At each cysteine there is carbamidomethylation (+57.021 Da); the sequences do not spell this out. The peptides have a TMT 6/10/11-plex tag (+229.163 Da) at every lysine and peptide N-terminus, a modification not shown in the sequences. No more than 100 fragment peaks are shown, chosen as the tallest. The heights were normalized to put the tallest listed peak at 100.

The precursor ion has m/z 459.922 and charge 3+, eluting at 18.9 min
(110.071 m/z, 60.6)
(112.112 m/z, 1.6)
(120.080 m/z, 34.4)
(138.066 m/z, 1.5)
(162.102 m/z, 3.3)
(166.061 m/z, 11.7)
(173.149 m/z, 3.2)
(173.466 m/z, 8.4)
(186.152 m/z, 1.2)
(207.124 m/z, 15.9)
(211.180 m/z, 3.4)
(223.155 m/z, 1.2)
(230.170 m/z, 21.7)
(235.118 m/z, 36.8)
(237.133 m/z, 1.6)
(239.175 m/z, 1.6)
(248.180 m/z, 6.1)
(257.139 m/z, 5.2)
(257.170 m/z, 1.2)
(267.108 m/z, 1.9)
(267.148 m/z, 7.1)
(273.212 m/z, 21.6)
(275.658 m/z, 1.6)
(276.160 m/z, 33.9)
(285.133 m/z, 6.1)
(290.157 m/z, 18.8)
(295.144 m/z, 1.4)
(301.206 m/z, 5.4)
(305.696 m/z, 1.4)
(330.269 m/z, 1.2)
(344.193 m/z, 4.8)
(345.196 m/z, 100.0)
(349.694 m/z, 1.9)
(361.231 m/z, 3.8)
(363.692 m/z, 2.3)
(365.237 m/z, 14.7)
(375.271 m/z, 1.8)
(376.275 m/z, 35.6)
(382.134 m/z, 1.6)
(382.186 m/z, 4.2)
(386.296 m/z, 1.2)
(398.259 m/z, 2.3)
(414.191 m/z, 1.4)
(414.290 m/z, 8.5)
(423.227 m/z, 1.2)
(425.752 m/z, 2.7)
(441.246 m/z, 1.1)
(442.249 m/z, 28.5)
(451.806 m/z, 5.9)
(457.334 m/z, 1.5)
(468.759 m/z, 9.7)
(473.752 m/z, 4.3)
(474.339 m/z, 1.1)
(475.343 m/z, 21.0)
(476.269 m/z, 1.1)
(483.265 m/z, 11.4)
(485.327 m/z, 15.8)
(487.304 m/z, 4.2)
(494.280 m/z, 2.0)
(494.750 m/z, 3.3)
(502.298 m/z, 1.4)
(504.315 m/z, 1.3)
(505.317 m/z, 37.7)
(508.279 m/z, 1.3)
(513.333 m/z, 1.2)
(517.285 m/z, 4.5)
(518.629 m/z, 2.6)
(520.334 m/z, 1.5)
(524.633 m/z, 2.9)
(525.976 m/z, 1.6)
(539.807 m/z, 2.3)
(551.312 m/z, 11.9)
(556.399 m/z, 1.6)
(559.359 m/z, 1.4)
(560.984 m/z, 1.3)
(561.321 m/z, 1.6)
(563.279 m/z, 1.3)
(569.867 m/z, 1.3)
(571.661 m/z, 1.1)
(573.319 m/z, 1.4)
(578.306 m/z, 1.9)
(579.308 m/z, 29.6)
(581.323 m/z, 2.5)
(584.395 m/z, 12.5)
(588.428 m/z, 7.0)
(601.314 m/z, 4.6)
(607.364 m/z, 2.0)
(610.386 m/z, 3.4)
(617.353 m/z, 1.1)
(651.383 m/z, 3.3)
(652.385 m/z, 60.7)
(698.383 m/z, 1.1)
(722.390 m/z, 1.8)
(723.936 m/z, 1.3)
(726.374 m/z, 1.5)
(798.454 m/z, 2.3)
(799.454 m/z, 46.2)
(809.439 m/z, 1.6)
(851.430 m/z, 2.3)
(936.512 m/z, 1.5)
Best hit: DPHFFEK
Reliability: 0.99
Modifications: only the fixed ones
Elemental formula: C60[13C]8H98N12[15N]2O16
Calculated mass: 1376.7494 Da
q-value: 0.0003
From protein: Carbonic anhydrase (CTHT_0017790, G0S2M7)
Location: 32-38
Taxon: Chaetomium thermophilum
Precursor neutral mass: 1376.744 Da
Residues the ladder does not order: none
Annotated peaks:
110.07,Imm-H
120.08,Imm-F
207.12,internal PH-CO
230.17,intact tag
235.12,internal PH
257.14,internal HF-CO
267.15,internal FF-CO
285.13,internal HF
290.16,b3++
295.14,internal FF
345.20,b1
363.69,b4++
376.28,y1
382.19,internal PHF
442.25,b2
468.76,y5++
487.30,y2-H2O
505.32,y2
508.28,y6-H2O++
517.29,y6++
551.31,a3
579.31,b3
652.39,y3
698.38,a4
726.37,b4
799.45,y4
936.51,y5

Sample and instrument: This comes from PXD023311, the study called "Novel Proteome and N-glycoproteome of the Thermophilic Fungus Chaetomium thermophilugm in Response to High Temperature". The analysed material came from Thermochaetoides thermophila. Protease: trypsin. Mass spectrometer: Q Exactive Plus. Fragmentation method: HCD.